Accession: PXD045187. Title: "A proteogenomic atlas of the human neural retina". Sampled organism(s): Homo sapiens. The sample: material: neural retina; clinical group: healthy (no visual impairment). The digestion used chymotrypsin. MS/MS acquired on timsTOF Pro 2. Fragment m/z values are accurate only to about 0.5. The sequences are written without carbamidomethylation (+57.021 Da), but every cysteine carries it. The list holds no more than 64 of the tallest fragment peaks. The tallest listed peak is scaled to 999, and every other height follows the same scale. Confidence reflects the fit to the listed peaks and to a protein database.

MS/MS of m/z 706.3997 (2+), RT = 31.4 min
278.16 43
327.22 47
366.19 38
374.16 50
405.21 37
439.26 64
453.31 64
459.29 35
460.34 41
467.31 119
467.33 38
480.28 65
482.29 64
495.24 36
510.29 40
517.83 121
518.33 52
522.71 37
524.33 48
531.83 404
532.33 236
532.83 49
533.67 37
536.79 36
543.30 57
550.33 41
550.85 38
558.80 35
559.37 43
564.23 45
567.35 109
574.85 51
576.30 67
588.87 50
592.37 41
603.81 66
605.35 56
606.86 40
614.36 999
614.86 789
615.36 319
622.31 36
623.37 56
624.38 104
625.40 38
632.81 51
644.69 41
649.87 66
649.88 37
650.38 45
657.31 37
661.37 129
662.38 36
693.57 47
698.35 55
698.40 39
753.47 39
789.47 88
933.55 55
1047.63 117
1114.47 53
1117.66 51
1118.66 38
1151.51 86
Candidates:
- LAPNNLKPVVAEF (confidence 0.99)
Modifications: none | Molecular formula: C66H106N16O18 | Theoretical neutral mass: 1410.7871 Da | Precursor error: -1.6 ppm | Explained intensity: 26% | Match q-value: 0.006 | Source protein: Serotransferrin (TF, P02787) | Protein positions: 91-103 | Protein's organism: Homo sapiens | Measured neutral mass: 1410.785 Da
Matched peaks: y(3) at 366.19, y(5) at 564.23, y(6) at 661.37, y(7) at 789.47, y(11)^2 at 614.36, b(5) at 510.29, b(6) at 623.37, b(11) at 1117.66, a(5) at 482.29, y(6) 13C at 662.38, b(11) 13C at 1118.66